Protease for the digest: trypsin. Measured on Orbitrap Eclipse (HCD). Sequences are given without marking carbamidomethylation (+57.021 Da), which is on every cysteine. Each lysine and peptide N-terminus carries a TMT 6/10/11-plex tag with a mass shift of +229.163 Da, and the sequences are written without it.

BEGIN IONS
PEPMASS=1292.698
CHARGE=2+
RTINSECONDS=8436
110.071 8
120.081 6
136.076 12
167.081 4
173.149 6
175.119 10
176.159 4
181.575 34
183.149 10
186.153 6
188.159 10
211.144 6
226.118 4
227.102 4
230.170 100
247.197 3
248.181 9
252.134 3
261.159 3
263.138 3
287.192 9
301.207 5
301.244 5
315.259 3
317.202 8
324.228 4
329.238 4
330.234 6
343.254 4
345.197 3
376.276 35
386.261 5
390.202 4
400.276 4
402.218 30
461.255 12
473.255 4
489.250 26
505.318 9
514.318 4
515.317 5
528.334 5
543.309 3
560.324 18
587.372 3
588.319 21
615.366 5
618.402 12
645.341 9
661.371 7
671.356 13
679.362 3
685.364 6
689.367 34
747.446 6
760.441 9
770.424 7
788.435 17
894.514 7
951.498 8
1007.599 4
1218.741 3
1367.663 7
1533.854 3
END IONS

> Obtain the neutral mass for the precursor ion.
Take the m/z, subtract 1.00728, multiply what remains by 2, and you get 2583.381 Da.

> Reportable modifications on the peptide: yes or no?
No, none.

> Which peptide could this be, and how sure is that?
GDSVTVYTSGGNPILFELEK, 0.99

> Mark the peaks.
376.276 -> y1, 505.318 -> y2, 618.402 -> y3, 747.446 -> y4, 894.514 -> y5, 1007.599 -> y6, 287.192 -> b1, 402.218 -> b2, 489.250 -> b3, 588.319 -> b4, 689.367 -> b5, 788.435 -> b6, 951.498 -> b7, 1367.663 -> b12, 671.356 -> b5-H2O, 770.424 -> b6-H2O, 461.255 -> a3, 560.324 -> a4, 661.371 -> a5, 760.441 -> a6, 183.149 -> int PI-CO, 211.144 -> int PI, 261.159 -> int LF, 263.138 -> int VY, 324.228 -> int PIL, 390.202 -> int LFE, 120.081 -> imm. F, 136.076 -> imm. Y, 230.170 -> whole tag

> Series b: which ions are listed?
b1, b2, b3, b4, b5, b6, b7 and b12.

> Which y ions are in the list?
y1, y2, y3, y4, y5 and y6.

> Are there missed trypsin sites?
No site was missed.

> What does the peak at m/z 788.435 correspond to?
m/z 788.435: b6, the first 6 residues (GDSVTV), charge 1+.